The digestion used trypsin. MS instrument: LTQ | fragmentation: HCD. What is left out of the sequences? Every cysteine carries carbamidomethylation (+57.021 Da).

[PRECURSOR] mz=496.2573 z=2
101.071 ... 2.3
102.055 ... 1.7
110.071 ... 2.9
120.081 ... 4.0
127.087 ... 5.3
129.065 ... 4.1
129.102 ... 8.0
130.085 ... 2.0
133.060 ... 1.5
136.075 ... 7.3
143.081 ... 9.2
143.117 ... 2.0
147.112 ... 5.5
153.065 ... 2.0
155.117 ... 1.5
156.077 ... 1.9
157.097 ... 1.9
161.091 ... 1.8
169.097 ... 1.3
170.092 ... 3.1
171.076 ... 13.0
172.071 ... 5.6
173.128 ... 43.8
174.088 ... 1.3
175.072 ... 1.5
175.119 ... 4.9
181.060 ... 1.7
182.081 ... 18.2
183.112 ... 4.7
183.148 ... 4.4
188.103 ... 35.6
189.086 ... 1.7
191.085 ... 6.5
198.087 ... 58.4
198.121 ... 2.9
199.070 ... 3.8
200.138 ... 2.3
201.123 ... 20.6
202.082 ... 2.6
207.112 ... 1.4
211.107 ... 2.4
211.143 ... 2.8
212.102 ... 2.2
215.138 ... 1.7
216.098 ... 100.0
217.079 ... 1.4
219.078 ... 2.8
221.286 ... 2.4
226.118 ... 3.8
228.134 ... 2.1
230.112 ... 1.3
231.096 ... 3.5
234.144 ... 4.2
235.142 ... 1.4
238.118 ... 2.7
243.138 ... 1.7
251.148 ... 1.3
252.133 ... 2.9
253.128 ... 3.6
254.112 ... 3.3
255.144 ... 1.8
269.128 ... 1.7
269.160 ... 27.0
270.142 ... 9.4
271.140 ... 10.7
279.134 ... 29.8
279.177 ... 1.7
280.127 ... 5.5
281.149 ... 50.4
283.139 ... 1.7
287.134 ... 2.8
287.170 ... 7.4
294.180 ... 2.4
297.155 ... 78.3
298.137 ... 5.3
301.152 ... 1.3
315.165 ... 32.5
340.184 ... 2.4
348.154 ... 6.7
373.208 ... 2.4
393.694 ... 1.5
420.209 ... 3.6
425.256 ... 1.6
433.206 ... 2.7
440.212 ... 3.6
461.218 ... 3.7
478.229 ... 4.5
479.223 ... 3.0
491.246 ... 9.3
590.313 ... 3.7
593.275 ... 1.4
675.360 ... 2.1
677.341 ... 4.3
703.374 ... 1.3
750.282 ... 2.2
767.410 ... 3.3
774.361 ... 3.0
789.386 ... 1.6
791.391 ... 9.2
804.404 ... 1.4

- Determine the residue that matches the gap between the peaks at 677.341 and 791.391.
  Difference 114.050, in line with asparagine (N) (residue mass 114.043).

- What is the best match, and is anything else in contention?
  SLNSVAGESK 0.99

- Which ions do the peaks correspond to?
  102.055 (imm. E); 129.102 (y1-H2O); 130.085 (y1-NH3); 147.112 (y1); 173.128 (a2); 183.112 (b2-H2O); 201.123 (b2); 228.134 (int. VAG); 234.144 (y2); 283.139 (int. NSV-H2O); 287.170 (a3); 297.155 (b3-H2O); 298.137 (b3-NH3); 301.152 (int. NSV); 315.165 (b3); 420.209 (y4); 491.246 (y5); 590.313 (y6); 677.341 (y7); 774.361 (y8-NH3); 791.391 (y8)

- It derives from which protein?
  Glucose-1-phosphate adenylyltransferase large subunit 1, chloroplastic (ADG2, P55229), residues 67 to 76 (shared; other genes: 1).